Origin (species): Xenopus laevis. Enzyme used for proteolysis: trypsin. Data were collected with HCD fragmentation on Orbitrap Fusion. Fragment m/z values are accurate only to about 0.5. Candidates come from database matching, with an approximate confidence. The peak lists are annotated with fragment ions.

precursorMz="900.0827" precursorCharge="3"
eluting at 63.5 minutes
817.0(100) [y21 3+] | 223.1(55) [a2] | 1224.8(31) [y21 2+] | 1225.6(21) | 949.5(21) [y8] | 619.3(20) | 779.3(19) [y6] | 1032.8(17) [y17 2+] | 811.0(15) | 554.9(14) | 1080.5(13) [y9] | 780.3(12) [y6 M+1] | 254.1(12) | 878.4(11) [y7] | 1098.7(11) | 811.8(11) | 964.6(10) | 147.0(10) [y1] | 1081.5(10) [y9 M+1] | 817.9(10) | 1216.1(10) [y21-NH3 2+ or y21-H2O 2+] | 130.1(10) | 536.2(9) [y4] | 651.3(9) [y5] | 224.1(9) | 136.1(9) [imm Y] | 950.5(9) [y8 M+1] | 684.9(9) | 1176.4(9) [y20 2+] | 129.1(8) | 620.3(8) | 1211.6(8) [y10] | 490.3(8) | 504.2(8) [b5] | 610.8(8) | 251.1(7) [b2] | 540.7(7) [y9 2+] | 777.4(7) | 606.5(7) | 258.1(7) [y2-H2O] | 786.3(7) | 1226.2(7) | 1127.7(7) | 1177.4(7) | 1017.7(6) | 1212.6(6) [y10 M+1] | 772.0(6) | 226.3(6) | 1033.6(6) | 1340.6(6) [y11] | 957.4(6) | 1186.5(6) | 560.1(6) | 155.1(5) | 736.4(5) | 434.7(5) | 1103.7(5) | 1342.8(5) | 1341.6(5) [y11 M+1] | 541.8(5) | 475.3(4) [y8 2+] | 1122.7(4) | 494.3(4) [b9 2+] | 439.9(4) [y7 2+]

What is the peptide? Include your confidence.
SYPGVMHNTNQEEMMAVKDFLEK
Match confidence: 99%
Could also be: -